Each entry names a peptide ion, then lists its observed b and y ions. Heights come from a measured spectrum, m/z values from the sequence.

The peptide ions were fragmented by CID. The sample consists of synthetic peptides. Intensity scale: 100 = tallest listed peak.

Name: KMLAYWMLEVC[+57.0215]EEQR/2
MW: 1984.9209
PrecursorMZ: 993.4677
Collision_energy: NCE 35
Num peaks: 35
303.1775 6 y2+
373.2268 6 b3+
432.2201 6 y3+
444.2639 13 b4+
531.7479 4 y8++
561.2627 9 y4+
607.3272 26 b5+
633.3247 1 b10++
690.3077 2 y10++
713.3400 13 b11++
721.2933 49 y5+
771.8394 1 y11++
777.8613 11 b12++
793.4066 29 b6+
807.3580 4 y12++
820.3618 52 y6+
863.9000 4 y13++
906.4119 7 b14++
924.4470 40 b7+
929.4202 16 y14++
949.4044 86 y7+
1037.5311 32 b8+
1062.4884 72 y8+
1166.5737 40 b9+
1193.5289 100 y9+
1265.6421 33 b10+
1379.6083 94 y10+
1425.6727 6 b11+
1542.6715 54 y11+
1554.7153 11 b12+
1613.7086 20 y12+
1683.7579 11 b13+
1726.7927 16 y13+
1811.8165 2 b14+
1857.8333 8 y14+

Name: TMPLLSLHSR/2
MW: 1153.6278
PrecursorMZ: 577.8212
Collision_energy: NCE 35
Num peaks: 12
233.0954 2 b2+
262.1510 1 y2+
399.2099 2 y3+
461.7771 100 y8++
512.2939 2 y4+
527.2973 1 y9++
556.3163 2 b5+
599.3260 7 y5+
712.4100 5 y6+
825.4941 1 y7+
893.4913 1 b8+
922.5469 16 y8+

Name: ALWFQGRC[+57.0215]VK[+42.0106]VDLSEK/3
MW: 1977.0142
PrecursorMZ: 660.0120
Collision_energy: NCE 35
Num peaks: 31
276.1554 1 y2+
363.1874 3 y3+
371.2078 9 b3+
430.7398 6 y7++
476.2715 5 y4+
480.2740 2 y8++
510.2476 5 b8++
518.2762 6 b4+
560.2894 12 y9++
591.2985 13 y5+
638.3399 7 y10++
644.8346 32 b10++
646.3348 8 b5+
666.8506 14 y11++
690.3668 22 y6+
694.3688 6 b11++
703.3562 1 b6+
730.8799 31 y12++
751.8823 6 b12++
804.4141 83 y13++
808.4243 5 b13++
851.9403 2 b14++
859.4573 3 b7+
860.4724 18 y7+
897.4538 100 y14++
916.4616 4 b15++
953.9958 1 y15++
959.5408 2 y8+
1019.4880 2 b8+
1118.5564 3 b9+
1119.5714 3 y9+

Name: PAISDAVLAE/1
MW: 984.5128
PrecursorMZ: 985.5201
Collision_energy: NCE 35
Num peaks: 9
282.1812 2 b3+
369.2133 5 b4+
484.2402 21 b5+
555.2773 23 b6+
654.3457 61 b7+
704.3461 2 y7+
767.4298 90 b8+
817.4302 2 y8+
838.4669 100 b9+

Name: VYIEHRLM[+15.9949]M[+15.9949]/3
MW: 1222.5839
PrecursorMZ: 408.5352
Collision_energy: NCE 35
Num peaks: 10
166.0532 3 y1+
263.1390 8 b2+
360.1700 3 y5++
376.2231 2 b3+
399.7165 4 b6++
424.6913 3 y6++
456.2585 1 b7++
481.2333 100 y7++
529.7762 10 b8++
562.7650 80 y8++

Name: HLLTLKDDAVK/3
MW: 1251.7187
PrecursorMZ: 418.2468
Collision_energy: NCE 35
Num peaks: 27
147.1128 17 y1+
159.1128 7 y3++
182.6208 5 b3++
216.6263 3 y4++
233.1446 19 b4++
246.1812 3 y2+
251.1503 45 b2+
274.1397 1 y5++
289.6867 8 b5++
317.2183 4 y3+
338.1872 81 y6++
364.2343 16 b3+
394.7292 33 y7++
411.2476 30 b7++
432.2453 5 y4+
445.2531 70 y8++
465.2820 100 b4+
468.7611 3 b8++
501.7951 90 y9++
504.2797 5 b9++
547.2722 4 y5+
553.8138 9 b10++
558.3372 41 y10++
578.3661 48 b5+
675.3672 84 y6+
788.4512 10 y7+
889.4989 5 y8+

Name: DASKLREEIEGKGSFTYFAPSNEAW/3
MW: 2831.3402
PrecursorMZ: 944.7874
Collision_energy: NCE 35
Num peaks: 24
586.3013 4 b10++
678.8595 6 b12++
703.3046 51 y6+
750.8863 2 b14++
774.3417 24 y7+
824.4205 12 b15++
874.9443 16 b16++
921.4101 6 y8+
929.4687 2 b8+
956.4760 10 b17++
1030.0101 82 b18++
1042.5527 6 b9+
1065.5287 100 b19++
1084.4734 4 y9+
1114.0552 6 b20++
1157.5712 12 b21++
1159.5398 4 y20++
1171.5953 8 b10+
1185.5211 2 y10+
1214.5927 14 b22++
1216.0819 6 y21++
1279.1139 45 b23++
1280.1294 18 y22++
1314.6324 67 b24++

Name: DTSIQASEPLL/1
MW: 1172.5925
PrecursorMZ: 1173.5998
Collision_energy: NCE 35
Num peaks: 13
471.2813 3 y4+
545.2566 2 b5+
558.3134 28 y5+
616.2937 28 b6+
629.3505 11 y6+
703.3257 6 b7+
757.4091 12 y7+
832.3683 100 b8+
870.4931 2 y8+
929.4211 84 b9+
957.5251 2 y9+
1042.5051 92 b10+
1058.5729 17 y10+